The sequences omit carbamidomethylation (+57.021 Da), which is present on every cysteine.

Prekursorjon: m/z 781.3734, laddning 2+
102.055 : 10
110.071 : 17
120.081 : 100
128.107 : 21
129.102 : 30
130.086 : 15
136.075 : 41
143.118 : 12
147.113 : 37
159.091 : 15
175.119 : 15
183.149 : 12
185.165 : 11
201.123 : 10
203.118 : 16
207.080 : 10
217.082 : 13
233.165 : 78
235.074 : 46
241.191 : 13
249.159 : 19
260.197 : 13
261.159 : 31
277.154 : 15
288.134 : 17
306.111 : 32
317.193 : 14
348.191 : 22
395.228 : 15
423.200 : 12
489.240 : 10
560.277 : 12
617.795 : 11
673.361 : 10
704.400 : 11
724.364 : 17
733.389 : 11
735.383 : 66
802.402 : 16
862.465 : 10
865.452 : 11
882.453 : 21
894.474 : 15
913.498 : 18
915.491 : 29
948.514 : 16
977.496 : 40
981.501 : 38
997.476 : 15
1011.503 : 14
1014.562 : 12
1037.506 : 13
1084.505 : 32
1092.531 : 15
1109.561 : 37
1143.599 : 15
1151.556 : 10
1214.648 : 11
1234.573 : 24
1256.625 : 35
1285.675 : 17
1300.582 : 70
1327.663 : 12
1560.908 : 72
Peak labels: 120.081 = immonium F, 235.074 = b2+, 136.075 = immonium Y, 981.501 = y8+, 147.113 = y1+, 1109.561 = y9+, 1256.625 = y10+, 306.111 = b3+, 129.102 = y1-H2O+, 724.364 = y5+, 130.086 = y1-NH3+, 894.474 = y7+, 1092.531 = y9-NH3+, 159.091 = immonium W, 260.197 = y2+, 1327.663 = y11+, 207.080 = a2+
Leading candidate: M[Oxidation]SAFQSAVYDWIK (secure, 99%)
Chemical formula: C72H104N16O21S | Monoisotopic mass: 1560.7283 Da | Precursor error: +2.5 ppm | Bonds covered: 8 of 12 | Precursor neutral mass: 1560.732 Da | Stretches of unproven order: M1-S2, A7-V8, Y9-W11

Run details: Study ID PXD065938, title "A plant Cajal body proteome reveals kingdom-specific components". Source organism: Nicotiana benthamiana. Sample conditions: material: leaf nuclear fractions and isolated Cajal bodies; extract: fluorescence-activated sorted nuclei and particles, crosslink reversed; method: label-free, Orbitrap Exploris 480, top20 HCD; pooled peak list. Proteins were subjected to digestion with trypsin. Fragments with a clear isotope pattern were recalculated as singly charged ions.